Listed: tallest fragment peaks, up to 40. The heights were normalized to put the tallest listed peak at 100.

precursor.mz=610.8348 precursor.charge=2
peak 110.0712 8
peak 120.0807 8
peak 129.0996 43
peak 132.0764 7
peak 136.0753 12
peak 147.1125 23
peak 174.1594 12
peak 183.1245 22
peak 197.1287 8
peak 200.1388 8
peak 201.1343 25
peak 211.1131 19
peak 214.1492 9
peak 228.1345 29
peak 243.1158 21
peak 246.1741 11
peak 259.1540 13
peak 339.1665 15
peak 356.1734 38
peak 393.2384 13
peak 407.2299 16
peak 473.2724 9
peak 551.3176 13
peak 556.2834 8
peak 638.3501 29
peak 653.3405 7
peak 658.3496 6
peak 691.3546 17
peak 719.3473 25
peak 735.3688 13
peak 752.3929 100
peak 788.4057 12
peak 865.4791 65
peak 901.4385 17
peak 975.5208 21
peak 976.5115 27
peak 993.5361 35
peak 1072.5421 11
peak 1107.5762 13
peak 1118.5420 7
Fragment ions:
- 147.1125: y1
- 551.3176: y5
- 638.3501: y6
- 752.3929: y7
- 865.4791: y8
- 993.5361: y9
- 1107.5762: y10
- 228.1345: b2
- 735.3688: y7-NH3
- 975.5208: y9-H2O
- 976.5115: y9-NH3
- 339.1665: b3-NH3
- 200.1388: a2
- 120.0807: Imm-F
Candidates, best first:
* LNQINSGTFVK (0.99)
Modified residues: none
Bonds covered: 7 of 10
Neutral mass: 1219.655 Da
Stretches of unproven order: G7-V10

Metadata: Cleavage enzyme: trypsin.